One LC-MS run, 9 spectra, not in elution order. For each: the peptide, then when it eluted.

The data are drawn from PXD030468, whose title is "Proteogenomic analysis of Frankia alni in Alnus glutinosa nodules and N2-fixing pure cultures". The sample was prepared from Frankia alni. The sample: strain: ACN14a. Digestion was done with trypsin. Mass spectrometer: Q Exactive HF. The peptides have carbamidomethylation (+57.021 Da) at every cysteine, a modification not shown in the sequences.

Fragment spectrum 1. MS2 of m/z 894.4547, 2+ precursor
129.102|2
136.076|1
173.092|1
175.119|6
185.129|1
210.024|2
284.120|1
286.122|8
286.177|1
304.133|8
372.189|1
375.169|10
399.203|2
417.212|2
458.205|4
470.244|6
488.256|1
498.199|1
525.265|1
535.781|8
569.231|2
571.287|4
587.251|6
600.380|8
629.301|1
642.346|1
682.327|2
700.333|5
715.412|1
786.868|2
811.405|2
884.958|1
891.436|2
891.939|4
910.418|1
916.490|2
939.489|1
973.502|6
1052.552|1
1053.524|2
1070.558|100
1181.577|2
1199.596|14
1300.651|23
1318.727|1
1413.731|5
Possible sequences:
#1 ATMALTEPGGGSDLQALR: 0.99
Annotation: 173.09 is b2, 175.12 is y1, 185.13 is int AL, 286.12 is b3-18, 286.18 is int ALT, 304.13 is b3, 375.17 is b4, 470.24 is b5-18, 488.26 is b5, 535.78 is y11(2+), 571.29 is b6-18, 600.38 is y5, 700.33 is b7-18, 715.41 is y6, 916.49 is y9, 973.50 is y10, 1052.55 is y11-18, 1053.52 is y11-17, 1070.56 is y11, 1181.58 is y12-18, 1199.60 is y12, 1300.65 is y13, 1413.73 is y14
Eluted at 47.6 min

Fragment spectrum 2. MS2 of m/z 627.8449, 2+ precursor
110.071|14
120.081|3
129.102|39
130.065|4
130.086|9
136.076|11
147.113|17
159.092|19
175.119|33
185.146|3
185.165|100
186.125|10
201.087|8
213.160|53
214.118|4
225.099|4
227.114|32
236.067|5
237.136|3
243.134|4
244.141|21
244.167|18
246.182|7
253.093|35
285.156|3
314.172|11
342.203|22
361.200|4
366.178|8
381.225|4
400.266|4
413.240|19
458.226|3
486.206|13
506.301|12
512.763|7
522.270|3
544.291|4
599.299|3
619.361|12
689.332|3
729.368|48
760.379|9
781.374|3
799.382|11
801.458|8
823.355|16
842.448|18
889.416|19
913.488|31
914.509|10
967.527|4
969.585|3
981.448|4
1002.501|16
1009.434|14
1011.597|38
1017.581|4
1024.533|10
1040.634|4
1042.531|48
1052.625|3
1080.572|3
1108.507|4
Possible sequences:
#1 VIEAIGQYHPK: 0.99
Annotation: 110.07 is immonium H, 129.10 is y1-18, 130.09 is y1-17, 136.08 is immonium Y, 147.11 is y1, 185.17 is a2, 201.09 is int EA, 213.16 is b2, 243.13 is int IE, 244.17 is y2, 314.17 is int IEA, 342.20 is b3, 381.23 is y3, 413.24 is b4, 486.21 is int GQYH, 512.76 is y9-18(2+), 544.29 is y4, 729.37 is y6, 842.45 is y7, 913.49 is y8, 1042.53 is y9
Probable co-eluting peptide: DHLEAAQEWR/2 at m/z 627.80, with 175.12 is y1, 253.09 is b2, 361.20 is y2, 366.18 is b3, 689.33 is y5, 760.38 is y6, 889.42 is y7, 1002.50 is y8
Eluted at 26.9 min

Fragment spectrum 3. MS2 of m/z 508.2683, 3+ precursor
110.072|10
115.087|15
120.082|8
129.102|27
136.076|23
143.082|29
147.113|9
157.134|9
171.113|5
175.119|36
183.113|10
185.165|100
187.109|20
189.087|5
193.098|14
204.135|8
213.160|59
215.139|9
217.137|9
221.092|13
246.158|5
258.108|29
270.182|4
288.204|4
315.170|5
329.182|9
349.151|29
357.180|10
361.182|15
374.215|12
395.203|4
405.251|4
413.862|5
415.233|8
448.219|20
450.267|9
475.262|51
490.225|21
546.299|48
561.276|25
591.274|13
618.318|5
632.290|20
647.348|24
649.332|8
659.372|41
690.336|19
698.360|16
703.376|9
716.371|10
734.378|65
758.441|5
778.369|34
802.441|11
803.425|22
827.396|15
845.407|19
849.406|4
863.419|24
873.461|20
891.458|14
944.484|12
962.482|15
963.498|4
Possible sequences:
#1 IVGYQVESTATQAR: 0.99
Annotation: 136.08 is immonium Y, 175.12 is y1, 185.17 is a2, 189.09 is int ST, 193.10 is int GY-28, 213.16 is b2, 221.09 is int GY, 246.16 is y2, 270.18 is b3, 315.17 is y6-18(2+), 349.15 is int GYQ, 374.22 is y3, 415.23 is b4-18, 448.22 is int VGYQ, 475.26 is y4, 546.30 is y5, 647.35 is y6, 716.37 is y7-18, 734.38 is y7, 845.41 is y8-18, 863.42 is y8, 944.48 is y9-18, 962.48 is y9
Probable co-eluting peptide: LSRYEELAAEADR/3 at m/z 508.26, with 361.18 is y3, 490.23 is y4, 649.33 is b5, 778.37 is b6, 891.46 is b7
Eluted at 31.1 min

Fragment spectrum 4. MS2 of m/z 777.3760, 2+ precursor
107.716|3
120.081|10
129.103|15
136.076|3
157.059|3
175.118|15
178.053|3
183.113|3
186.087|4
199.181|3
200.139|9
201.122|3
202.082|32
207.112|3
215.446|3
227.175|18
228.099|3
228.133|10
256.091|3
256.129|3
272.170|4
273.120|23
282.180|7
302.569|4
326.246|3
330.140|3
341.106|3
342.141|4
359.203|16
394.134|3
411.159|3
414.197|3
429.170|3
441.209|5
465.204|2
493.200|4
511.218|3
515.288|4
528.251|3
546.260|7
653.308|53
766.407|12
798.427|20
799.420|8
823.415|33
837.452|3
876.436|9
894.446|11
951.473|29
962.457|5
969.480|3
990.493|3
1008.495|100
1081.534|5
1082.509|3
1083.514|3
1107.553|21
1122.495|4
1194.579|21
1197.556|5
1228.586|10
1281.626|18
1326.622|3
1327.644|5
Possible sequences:
#1 NLENNGNPWGVSPR: 0.99
Annotation: 175.12 is y1, 200.14 is a2, 228.13 is b2, 272.17 is y2, 359.20 is y3, 515.29 is y5, 798.43 is y7, 894.45 is y8-18, 951.47 is y9-18, 969.48 is y9, 1083.51 is y10, 1197.56 is y11, 1326.62 is y12
Eluted at 39.2 min

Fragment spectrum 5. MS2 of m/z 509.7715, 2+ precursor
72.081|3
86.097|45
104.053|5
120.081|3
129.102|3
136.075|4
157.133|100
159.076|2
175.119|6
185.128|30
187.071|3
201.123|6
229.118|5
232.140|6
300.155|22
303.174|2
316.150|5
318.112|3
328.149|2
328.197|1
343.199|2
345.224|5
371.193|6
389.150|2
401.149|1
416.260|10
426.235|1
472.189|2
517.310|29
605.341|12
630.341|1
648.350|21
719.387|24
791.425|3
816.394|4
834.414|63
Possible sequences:
#1 AIDAMTAIGR: 0.99
Annotation: 86.10 is immonium L/I, 104.05 is immonium M, 157.13 is a2, 159.08 is int DA-28, 175.12 is y1, 185.13 is b2, 187.07 is int DA, 201.12 is int ID-28, 229.12 is int ID, 232.14 is y2, 300.16 is b3, 318.11 is int DAM, 328.20 is y3-17, 343.20 is a4, 345.22 is y3, 371.19 is b4, 416.26 is y4, 517.31 is y5, 630.34 is y6-18, 648.35 is y6, 719.39 is y7, 834.41 is y8
Eluted at 39.5 min

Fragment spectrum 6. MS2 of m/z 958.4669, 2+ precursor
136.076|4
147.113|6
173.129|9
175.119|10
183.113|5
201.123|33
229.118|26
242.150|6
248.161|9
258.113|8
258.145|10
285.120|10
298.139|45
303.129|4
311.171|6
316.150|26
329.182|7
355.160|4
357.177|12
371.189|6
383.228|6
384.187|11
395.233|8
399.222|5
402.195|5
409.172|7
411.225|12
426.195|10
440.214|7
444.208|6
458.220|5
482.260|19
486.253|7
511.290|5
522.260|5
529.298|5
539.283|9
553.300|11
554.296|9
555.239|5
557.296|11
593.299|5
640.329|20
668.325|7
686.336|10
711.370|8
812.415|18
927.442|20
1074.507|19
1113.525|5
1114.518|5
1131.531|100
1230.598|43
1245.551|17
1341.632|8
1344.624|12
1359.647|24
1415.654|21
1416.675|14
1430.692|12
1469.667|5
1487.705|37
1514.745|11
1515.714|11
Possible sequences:
#1 SGGTVVAVNDEFFAFAER: 0.99
Annotation: 175.12 is y1, 258.15 is int GTV, 285.12 is b4-18, 303.13 is b4, 384.19 is b5-18, 402.20 is b5, 522.26 is y4, 554.30 is b7-18, 593.30 is y5, 1131.53 is y9, 1245.55 is y10, 1344.62 is y11, 1415.65 is y12, 1514.75 is y13
Eluted at 59.0 min

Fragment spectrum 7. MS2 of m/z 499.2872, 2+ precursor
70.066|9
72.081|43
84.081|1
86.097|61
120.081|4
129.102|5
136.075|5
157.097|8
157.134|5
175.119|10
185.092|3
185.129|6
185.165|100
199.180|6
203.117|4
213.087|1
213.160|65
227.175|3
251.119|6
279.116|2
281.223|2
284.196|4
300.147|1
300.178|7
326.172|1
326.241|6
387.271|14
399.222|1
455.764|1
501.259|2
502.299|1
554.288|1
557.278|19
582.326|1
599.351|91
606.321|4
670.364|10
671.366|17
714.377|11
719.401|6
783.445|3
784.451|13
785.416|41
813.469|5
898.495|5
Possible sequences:
#1 VLADPDLVR: 0.99
Annotation: 70.07 is immonium P, 72.08 is immonium V, 86.10 is immonium L/I, 157.13 is int LA-28, 175.12 is y1, 185.09 is int DP-28, 185.13 is int LA, 185.17 is a2, 213.09 is int DP, 213.16 is b2, 284.20 is b3, 300.18 is y5(2+), 326.17 is int PDL, 387.27 is y3, 399.22 is b4, 502.30 is y4, 582.33 is y5-17, 599.35 is y5, 714.38 is y6, 785.42 is y7, 898.50 is y8
Eluted at 37.1 min

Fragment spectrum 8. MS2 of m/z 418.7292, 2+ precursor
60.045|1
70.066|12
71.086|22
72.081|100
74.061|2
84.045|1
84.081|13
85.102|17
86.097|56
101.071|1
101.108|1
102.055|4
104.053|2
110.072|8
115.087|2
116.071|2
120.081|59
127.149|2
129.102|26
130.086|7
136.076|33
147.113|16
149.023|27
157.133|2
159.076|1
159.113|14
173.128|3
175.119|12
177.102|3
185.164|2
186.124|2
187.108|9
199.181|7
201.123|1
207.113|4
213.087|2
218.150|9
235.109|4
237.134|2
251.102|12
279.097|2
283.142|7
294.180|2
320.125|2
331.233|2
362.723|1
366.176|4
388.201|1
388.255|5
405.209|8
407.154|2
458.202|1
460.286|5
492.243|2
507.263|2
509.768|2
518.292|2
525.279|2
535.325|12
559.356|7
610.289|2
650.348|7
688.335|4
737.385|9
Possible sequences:
#1 VSDFGLAK: 0.99
Annotation: 60.05 is immonium S, 72.08 is immonium V, 84.08 is immonium K-17, 86.10 is immonium L/I, 101.11 is immonium K, 120.08 is immonium F, 129.10 is y1-18, 130.09 is y1-17, 147.11 is y1, 159.11 is a2, 187.11 is b2, 201.12 is y2-17, 218.15 is y2, 320.13 is int DFG, 331.23 is y3, 388.26 is y4, 407.15 is int SDFG, 518.29 is y5-17, 535.33 is y5, 650.35 is y6, 737.39 is y7
Eluted at 31.5 min

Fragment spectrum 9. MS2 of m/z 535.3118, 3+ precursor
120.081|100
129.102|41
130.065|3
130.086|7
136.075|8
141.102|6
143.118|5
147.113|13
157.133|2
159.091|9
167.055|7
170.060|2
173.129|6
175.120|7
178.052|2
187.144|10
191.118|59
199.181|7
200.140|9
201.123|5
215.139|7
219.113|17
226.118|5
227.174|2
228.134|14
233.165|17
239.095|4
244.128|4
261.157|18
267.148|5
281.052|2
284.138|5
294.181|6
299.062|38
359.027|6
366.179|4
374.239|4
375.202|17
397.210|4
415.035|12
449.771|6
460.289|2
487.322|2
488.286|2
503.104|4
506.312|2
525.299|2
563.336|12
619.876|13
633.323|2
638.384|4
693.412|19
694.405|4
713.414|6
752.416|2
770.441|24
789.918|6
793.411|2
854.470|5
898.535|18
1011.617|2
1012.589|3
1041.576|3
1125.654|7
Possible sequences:
#1 AFFLNIKGPELLNK: 0.99
Annotation: 120.08 is immonium F, 129.10 is y1-18, 130.09 is y1-17, 147.11 is y1, 191.12 is a2, 199.18 is int LL-28, 200.14 is int LN-28, 219.11 is b2, 227.17 is int LL, 228.13 is int LN, 244.13 is y2-17, 261.16 is y2, 366.18 is b3, 374.24 is y3, 375.20 is int FLN, 397.21 is int GPEL, 449.77 is y8(2+), 487.32 is y4, 488.29 is int FLNI, 506.31 is y9(2+), 563.34 is y10(2+), 619.88 is y11(2+), 693.41 is y12(2+), 713.41 is y6, 770.44 is y7, 898.54 is y8, 1011.62 is y9, 1125.65 is y10
Eluted at 55.8 min